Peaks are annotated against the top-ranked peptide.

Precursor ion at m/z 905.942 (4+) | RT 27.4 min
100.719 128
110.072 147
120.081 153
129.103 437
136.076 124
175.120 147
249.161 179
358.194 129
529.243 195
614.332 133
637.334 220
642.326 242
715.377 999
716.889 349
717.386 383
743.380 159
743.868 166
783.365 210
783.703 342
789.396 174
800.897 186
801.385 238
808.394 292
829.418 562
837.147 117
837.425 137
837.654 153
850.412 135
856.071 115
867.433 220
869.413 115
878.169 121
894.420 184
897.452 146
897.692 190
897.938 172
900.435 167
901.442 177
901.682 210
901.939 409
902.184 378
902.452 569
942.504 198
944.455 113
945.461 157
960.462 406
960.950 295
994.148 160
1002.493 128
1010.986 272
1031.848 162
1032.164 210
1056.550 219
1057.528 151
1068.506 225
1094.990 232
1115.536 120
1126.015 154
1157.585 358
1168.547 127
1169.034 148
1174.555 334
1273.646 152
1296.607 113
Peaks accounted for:
mz,ion
175.120,y1
715.377,y6
358.194,y6++
829.418,y7
942.504,y8
1056.550,y9
1157.585,y10
716.889,y12++
867.433,y15++
960.462,y17++
1010.986,y18++
1068.506,y19++
1126.015,y20++
1174.555,y21++
783.365,y21+++
1115.536,y29+++
529.243,b4
642.326,b5
789.396,b6
1273.646,b10
637.334,b10++
743.380,b12++
800.897,b13++
944.455,b16++
1094.990,b19++
249.161,a2
614.332,a5
901.442,precursor-H2O++++
901.682,precursor-NH3++++
110.072,Imm-H
120.081,Imm-F
136.076,Imm-Y
717.386,y12++ 13C
783.703,y21+++ 13C
901.939,precursor-NH3++++ 13C
902.184,precursor-NH3++++ 13C2
Putative peptide: LYDHLFLKENPDDTGEGEDFKTNLNPNSLER
Est. probability: 0.99
PTMs: none; Elemental formula: C158H238N42O56; Calculated monoisotopic mass: 3619.7067 Da; Matched intensity: 64%; Bond coverage: 17 of 30; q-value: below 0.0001; Taxon: Acididesulfobacillus acetoxydans; Measured neutral mass: 3619.739 Da; Order taken from the database: L1-Y2, D3-H4, L7-N10, G15-E16, G17-D19, F20-K21, P26-E30

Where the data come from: Material from Acididesulfobacillus acetoxydans was analysed. The protease here was trypsin. Fragmentation by HCD; spectra measured on Orbitrap Exploris 480.